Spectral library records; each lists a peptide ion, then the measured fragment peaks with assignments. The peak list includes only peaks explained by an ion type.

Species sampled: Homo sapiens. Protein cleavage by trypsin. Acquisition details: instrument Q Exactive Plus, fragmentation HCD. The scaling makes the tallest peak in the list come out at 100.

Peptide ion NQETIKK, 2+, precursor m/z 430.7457
618.386:30 <y5>
600.370:6 <y5-H2O>
489.341:10 <y4>
422.236:5 <p-NH3 2+>
275.207:15 <y2>
243.108:21 <b2>
226.082:21 <b2-NH3>
147.113:58 <y1>
130.086:23 <y1-NH3>
129.102:100 <y1-H2O>
102.055:5 <E immonium>
101.108:5 <K immonium>
101.071:8 <Q immonium>
87.056:41 <a1>
86.097:39 <L/I immonium>
84.081:61 <K-NH3 immonium>
84.045:17 <E-H2O immonium>
74.061:17 <T immonium>
Match confidence: 0.98

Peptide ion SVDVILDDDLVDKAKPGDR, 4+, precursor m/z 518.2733
985.535:6 <y9>
886.469:9 <y8>
835.437:15 <y15 2+>
778.898:36 <y14 2+>
771.444:8 <y7>
769.897:4 <y14-H2O 2+>
722.356:34 <y13 2+>
664.843:10 <y12 2+>
643.350:7 <y6>
607.329:5 <y11 2+>
572.317:5 <y5>
549.816:7 <y10 2+>
493.278:6 <y9 2+>
459.171:8 <int(LDDD)>
444.219:23 <y4>
443.739:5 <y8 2+>
401.202:6 <b4>
386.227:2 <y7 2+>
373.208:6 <a4>
346.088:7 <int(DDD)>
344.144:4 <int(LDD)>
328.186:10 <int(DVI)>
302.134:22 <b3>
231.061:2 <int(DD)>
229.118:6 <int(LD)>
227.174:6 <int(IL)>
215.102:26 <int(VD)>
213.160:3 <int(VI)>
201.123:4 <int(LD-CO)>
199.180:13 <int(IL-CO)>
187.107:68 <b2>
185.165:8 <int(VI-CO)>
175.119:18 <y1>
169.097:4 <b2-H2O>
159.113:100 <a2>
Match confidence: 0.99